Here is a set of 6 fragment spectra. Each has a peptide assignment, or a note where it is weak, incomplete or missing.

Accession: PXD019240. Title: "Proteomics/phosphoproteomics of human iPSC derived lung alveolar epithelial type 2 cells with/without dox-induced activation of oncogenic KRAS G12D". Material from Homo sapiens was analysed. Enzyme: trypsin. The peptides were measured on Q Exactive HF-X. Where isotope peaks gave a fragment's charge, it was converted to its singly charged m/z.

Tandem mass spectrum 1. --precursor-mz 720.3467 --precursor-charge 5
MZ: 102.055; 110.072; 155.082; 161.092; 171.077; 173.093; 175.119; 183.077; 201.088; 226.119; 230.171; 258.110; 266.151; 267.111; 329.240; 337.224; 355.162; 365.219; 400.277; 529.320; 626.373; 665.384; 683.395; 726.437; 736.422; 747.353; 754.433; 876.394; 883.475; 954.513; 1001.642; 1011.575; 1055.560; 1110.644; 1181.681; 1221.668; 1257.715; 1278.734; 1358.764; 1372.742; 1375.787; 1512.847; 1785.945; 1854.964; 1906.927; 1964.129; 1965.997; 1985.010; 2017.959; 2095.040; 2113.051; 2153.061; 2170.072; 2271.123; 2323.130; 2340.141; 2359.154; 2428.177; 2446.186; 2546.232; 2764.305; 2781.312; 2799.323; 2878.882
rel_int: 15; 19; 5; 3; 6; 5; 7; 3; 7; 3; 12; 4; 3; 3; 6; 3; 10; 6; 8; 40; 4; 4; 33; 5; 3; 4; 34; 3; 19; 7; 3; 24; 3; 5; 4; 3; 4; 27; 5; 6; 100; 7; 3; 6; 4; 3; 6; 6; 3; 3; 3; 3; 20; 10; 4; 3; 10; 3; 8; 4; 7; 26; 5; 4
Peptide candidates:
* (tmt)-VAEPGAEATSSTGEES(ph)GSEHPPAVPMHNK(tmt)R, 0.80
* (tmt)-VAEPGAEATSSTGEESGS(ph)EHPPAVPMHNK(tmt)R, 0.10
Positional isomers that this scan does not fully resolve.
Observed mass: 3596.697 Da
Explained peaks for the first candidate: y1 at 175.12 | y6 at 1011.58 | y7 at 1110.64 | y8 at 1181.68 | y9 at 1278.73 | y10 at 1375.79 | y11 at 1512.85 | y14 at 1785.95 | b1 at 329.24 | b2 at 400.28 | b3 at 529.32 | b4 at 626.37 | b5 at 683.40 | b6 at 754.43 | b7 at 883.48 | b8 at 954.51 | b9 at 1055.56 | y10-NH3 at 1358.76 | y15-H3PO4 at 1854.96 | y17-H3PO4 at 2113.05 | y18-H3PO4 at 2170.07 | y19-H3PO4 at 2271.12 | y22-H3PO4 at 2546.23 | b5-H2O at 665.38 | b6-H2O at 736.42 | a6 at 726.44 | int(PG) at 155.08 | int(AT) at 173.09 | int(AE-H2O) at 183.08 | int(AE) at 201.09 | int(PGA) at 226.12 | int(GAE) at 258.11 | int(PPA) at 266.15 | int(EH) at 267.11 | int(AEPG) at 355.16 | int(PPAV) at 365.22 | imm. E at 102.06 | imm. H at 110.07 | tag ion at 230.17

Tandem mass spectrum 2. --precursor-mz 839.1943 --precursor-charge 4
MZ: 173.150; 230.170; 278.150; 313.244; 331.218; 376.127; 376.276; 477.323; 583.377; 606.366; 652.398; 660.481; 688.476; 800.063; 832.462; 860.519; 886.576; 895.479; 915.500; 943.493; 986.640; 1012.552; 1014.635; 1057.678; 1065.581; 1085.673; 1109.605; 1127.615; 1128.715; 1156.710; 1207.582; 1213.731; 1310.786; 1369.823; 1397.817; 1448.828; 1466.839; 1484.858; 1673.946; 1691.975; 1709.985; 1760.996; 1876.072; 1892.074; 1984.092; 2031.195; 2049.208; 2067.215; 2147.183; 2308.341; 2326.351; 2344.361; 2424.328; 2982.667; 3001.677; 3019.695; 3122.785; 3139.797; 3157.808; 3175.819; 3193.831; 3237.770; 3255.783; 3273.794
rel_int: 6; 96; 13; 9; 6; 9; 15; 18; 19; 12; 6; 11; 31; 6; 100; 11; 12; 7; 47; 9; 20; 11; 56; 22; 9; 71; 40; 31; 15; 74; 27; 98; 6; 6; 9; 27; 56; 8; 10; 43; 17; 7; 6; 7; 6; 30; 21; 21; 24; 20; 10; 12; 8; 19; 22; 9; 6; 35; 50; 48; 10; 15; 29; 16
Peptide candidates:
* (tmt)-TK(tmt)PTQAAGPSS(ph)PQK(tmt)PPT(ph)PEETK(tmt), 0.98
Theoretical neutral mass: 3352.7492 Da; Observed mass: 3352.748 Da; Residues the ladder does not order: P3-T4, S11-K14, P15-T17, P18-E19
Explained peaks: y1 at 376.28 | y2 at 477.32 | y3 at 606.37 | y5 at 832.46 | y8 at 1207.58 | b1 at 331.22 | b2 at 688.48 | b4 at 886.58 | b5 at 1014.64 | b6 at 1085.67 | b7 at 1156.71 | b8 at 1213.73 | b9 at 1310.79 | b10 at 1397.82 | b14 at 2147.18 | y6-H3PO4 at 915.50 | y7-H3PO4 at 1012.55 | y8-H3PO4 at 1109.61 | b11-H3PO4 at 1466.84 | b14-H3PO4 at 2049.21 | b14-NH3²⁺ at 1065.58 | b17-H3PO4 at 2424.33 | a2 at 660.48 | a5 at 986.64 | a6 at 1057.68 | a7 at 1128.72 | a10 at 1369.82 | int(PPT(ph)) at 376.13 | int(PQK(tmt)) at 583.38 | tag ion at 230.17

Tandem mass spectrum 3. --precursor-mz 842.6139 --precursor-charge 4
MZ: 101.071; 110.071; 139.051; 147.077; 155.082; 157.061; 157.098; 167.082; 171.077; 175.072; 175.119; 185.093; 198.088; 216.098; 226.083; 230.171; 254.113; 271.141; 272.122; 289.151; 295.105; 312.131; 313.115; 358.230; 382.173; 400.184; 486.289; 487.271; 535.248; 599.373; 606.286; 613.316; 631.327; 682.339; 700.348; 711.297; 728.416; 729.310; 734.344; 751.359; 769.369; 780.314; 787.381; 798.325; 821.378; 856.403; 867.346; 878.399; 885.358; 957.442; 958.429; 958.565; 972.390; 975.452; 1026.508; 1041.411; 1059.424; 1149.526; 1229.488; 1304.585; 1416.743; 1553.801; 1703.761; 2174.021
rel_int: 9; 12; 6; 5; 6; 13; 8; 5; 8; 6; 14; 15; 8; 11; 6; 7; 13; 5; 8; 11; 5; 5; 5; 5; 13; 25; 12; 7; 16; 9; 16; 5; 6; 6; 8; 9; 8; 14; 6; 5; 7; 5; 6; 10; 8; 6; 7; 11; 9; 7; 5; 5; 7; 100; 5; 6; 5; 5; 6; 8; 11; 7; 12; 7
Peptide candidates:
* (tmt)-TS(ph)SGSSSSSSTPSSQPSSQGGSQPGSQAGSSER, 0.50
* (tmt)-TSS(ph)GSSSSSSTPSSQPSSQGGSQPGSQAGSSER, 0.30
* (tmt)-T(ph)SSGSSSSSSTPSSQPSSQGGSQPGSQAGSSER, 0.10
Positional isomers that this scan does not fully resolve.
Observed mass: 3366.426 Da
Explained peaks for the first candidate: y1 at 175.12 | y5 at 535.25 | y6 at 606.29 | y7 at 734.34 | y8 at 821.38 | y9 at 878.40 | y10 at 975.45 | y14 at 1304.59 | y18 at 1703.76 | b5 at 729.31 | y10-H2O at 957.44 | y10-NH3 at 958.43 | b3-H3PO4 at 487.27 | b5-H3PO4 at 631.33 | b5-H2O at 711.30 | b6-H2O at 798.33 | b7-H2O at 885.36 | b8-H2O at 972.39 | b9-H2O at 1059.42 | int(SS-CO) at 147.08 | int(PG) at 155.08 | int(SS-H2O) at 157.06 | int(PS-CO) at 157.10 | int(PS-H2O) at 167.08 | int(SS) at 175.07 | int(PS) at 185.09 | int(SQ-H2O) at 198.09 | int(SQ) at 216.10 | int(PSSQ) at 400.18 | imm. Q at 101.07 | tag ion at 230.17

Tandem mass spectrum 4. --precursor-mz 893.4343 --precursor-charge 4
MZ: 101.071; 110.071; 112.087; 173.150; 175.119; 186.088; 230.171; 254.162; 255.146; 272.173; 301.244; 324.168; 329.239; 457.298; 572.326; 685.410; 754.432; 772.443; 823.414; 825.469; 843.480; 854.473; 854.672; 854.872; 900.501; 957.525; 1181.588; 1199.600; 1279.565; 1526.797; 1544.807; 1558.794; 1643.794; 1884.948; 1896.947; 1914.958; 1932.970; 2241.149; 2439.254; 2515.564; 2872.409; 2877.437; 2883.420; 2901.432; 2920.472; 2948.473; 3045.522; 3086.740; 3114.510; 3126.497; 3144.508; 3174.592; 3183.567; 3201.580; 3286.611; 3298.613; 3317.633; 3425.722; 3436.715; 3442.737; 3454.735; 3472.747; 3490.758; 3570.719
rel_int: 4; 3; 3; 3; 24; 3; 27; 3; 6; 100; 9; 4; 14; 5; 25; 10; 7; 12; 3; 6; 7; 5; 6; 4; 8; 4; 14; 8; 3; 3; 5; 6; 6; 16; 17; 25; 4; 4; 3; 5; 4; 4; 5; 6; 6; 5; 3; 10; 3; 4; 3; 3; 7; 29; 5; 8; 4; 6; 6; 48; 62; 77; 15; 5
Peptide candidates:
* (tmt)-VQDLSAGGQGSLTDSGPERRPEGPGAQAPSS(ph)PR, 0.95
Theoretical neutral mass: 3569.7063 Da; Observed mass: 3569.708 Da; Residues the ladder does not order: Q9-D14, S15-R20, P21-Q27, S30-S31
Explained peaks: y1 at 175.12 | y2 at 272.17 | b1 at 329.24 | b2 at 457.30 | b3 at 572.33 | b4 at 685.41 | b5 at 772.44 | b6 at 843.48 | b7 at 900.50 | b8 at 957.53 | b14 at 1558.79 | b20 at 2241.15 | b27 at 2877.44 | b28 at 2948.47 | b29 at 3045.52 | y2-H2O at 254.16 | y2-NH3 at 255.15 | y15-H3PO4 at 1544.81 | y19-H3PO4 at 1914.96 | y30-H3PO4 at 2901.43 | y32-H3PO4 at 3144.51 | b5-H2O at 754.43 | b6-H2O at 825.47 | b31-H3PO4 at 3201.58 | b32-H3PO4 at 3298.61 | a1 at 301.24 | a28 at 2920.47 | parent at 3570.72 | int(GQ) at 186.09 | imm. Q at 101.07 | imm. R-NH3 at 112.09 | tag ion at 230.17

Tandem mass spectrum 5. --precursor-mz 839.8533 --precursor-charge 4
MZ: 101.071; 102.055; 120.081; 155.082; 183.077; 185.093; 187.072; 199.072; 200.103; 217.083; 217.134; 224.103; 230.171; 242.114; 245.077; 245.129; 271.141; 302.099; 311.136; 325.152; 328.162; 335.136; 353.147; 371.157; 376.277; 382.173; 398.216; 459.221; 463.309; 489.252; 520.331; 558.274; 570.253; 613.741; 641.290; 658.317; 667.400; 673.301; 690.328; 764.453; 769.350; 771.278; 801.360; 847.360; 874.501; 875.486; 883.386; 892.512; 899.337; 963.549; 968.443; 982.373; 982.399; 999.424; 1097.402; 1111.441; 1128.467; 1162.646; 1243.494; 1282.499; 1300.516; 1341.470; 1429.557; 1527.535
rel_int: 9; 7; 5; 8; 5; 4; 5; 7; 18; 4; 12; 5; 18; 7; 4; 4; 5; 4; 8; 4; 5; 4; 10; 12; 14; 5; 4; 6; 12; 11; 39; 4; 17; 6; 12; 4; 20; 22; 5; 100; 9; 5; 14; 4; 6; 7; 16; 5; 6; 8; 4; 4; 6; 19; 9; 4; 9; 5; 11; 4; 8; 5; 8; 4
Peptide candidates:
* (tmt)-SGDS(ph)DQT(ph)DEDGEPGSEAQAQAQPFGSK(tmt), 0.98
Theoretical neutral mass: 3355.3808 Da; Observed mass: 3355.384 Da; Residues the ladder does not order: S1-D3, S4-D5, T7-Q18, A19-Q20
Explained peaks: y1 at 376.28 | y2 at 463.31 | y3 at 520.33 | y4 at 667.40 | y5 at 764.45 | y6 at 892.51 | y7 at 963.55 | y9 at 1162.65 | b3 at 489.25 | b5 at 771.28 | b6 at 899.34 | y6-H2O at 874.50 | y6-NH3 at 875.49 | b4-H3PO4 at 558.27 | b5-H3PO4 at 673.30 | b6-H3PO4 at 801.36 | b7-H3PO4 at 982.37 | b8-H3PO4 at 1097.40 | b10-H3PO4 at 1341.47 | b12-H3PO4 at 1527.54 | int(PG) at 155.08 | int(GE) at 187.07 | int(SE-H2O) at 199.07 | int(AQ) at 200.10 | int(SE) at 217.08 | int(PF-CO) at 217.13 | int(PGS-H2O) at 224.10 | int(PGS) at 242.11 | int(DE) at 245.08 | int(PF) at 245.13 | int(AQA) at 271.14 | int(EDG) at 302.10 | int(QAQ) at 328.16 | int(EPGS) at 371.16 | int(PGSEAQ) at 570.25 | imm. Q at 101.07 | imm. E at 102.06 | imm. F at 120.08 | tag ion at 230.17

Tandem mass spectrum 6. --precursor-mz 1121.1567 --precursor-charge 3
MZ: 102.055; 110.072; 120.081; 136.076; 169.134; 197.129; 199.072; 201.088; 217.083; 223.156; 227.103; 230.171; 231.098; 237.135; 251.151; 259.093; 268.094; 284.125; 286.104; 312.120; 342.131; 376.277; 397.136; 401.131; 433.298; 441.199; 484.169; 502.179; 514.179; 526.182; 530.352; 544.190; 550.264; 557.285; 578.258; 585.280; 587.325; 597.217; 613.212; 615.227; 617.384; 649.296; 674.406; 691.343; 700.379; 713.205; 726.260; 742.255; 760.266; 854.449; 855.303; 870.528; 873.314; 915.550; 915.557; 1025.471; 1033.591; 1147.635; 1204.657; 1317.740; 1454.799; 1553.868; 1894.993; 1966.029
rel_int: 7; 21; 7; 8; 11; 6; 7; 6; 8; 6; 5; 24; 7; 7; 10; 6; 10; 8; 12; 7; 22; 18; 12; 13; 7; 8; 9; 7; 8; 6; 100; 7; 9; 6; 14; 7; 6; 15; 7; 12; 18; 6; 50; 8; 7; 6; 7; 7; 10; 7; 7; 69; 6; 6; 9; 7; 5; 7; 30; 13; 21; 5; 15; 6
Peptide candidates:
* (ac)-ASES(ph)DTEEFYDAPEDVHLGGGYPVGSPGK(tmt), 0.70
* (ac)-ASESDT(ph)EEFYDAPEDVHLGGGYPVGSPGK(tmt), 0.15
* (ac)-AS(ph)ESDTEEFYDAPEDVHLGGGYPVGSPGK(tmt), 0.10
Positional isomers that this scan does not fully resolve.
Observed mass: 3360.448 Da
Explained peaks for the first candidate: y1 at 376.28 | y2 at 433.30 | y3 at 530.35 | y4 at 617.38 | y5 at 674.41 | y7 at 870.53 | y8 at 1033.59 | y10 at 1147.64 | y11 at 1204.66 | y12 at 1317.74 | y13 at 1454.80 | y14 at 1553.87 | y17 at 1894.99 | y18 at 1966.03 | b2 at 201.09 | b6 at 713.21 | b3-H2O at 312.12 | b5-H3PO4 at 514.18 | b6-H3PO4 at 615.23 | b8-H3PO4 at 873.31 | int(PV-CO) at 169.13 | int(PV) at 197.13 | int(SE-H2O) at 199.07 | int(SE) at 217.08 | int(HL-CO) at 223.16 | int(PE) at 227.10 | int(TE) at 231.10 | int(VH) at 237.14 | int(HL) at 251.15 | int(EE) at 259.09 | int(DAP) at 284.13 | int(PED) at 342.13 | int(PEDV) at 441.20 | int(PEDVH) at 578.26 | int(PEDVHL) at 691.34 | imm. E at 102.06 | imm. H at 110.07 | imm. F at 120.08 | imm. Y at 136.08 | tag ion at 230.17